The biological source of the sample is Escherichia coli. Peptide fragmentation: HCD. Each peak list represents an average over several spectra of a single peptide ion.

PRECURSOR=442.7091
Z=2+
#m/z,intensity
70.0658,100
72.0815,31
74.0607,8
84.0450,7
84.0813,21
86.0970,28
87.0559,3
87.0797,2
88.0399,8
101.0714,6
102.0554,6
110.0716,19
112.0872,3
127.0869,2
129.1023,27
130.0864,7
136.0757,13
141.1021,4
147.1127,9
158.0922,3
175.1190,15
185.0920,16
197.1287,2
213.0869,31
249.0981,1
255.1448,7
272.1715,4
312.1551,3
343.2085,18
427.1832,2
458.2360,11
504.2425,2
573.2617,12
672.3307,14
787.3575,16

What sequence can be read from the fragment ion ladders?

At charge 2+, a precursor m/z of 442.7091 gives a neutral mass of 883.404 Da.

y series, read from the C-terminus, starting from water plus a proton (19.018):
y1 175.1190: +156.1012 = R
y2 272.1715: +97.0525 = P
y3 343.2085: +71.0370 = A
y4 458.2360: +115.0275 = D
y5 573.2617: +115.0257 = D
y6 672.3307: +99.0690 = V
y7 787.3575: +115.0268 = D
Difference between MH+ and the last y ion: 97.05 = P

Reading the b ions from the N-terminus, with a proton (1.007) as the start:
b2 213.0869: +212.0796 = maybe D + P; order not shown
b3 312.1551: +99.0682 = V
b4 427.1832: +115.0281 = D

PDVDDAPR, calculated mass 883.404 Da, is the peptide that was matched.

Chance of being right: 99%
Peak labels: 70.0658 is imm. P; 72.0815 is imm. V; 88.0399 is imm. D; 112.0872 is imm. R-NH3; 158.0922 is y1-NH3; 175.1190 is y1; 185.0920 is a2; 213.0869 is b2; 255.1448 is y2-NH3; 272.1715 is y2; 312.1551 is b3; 343.2085 is y3; 427.1832 is b4; 458.2360 is y4; 573.2617 is y5; 672.3307 is y6; 787.3575 is y7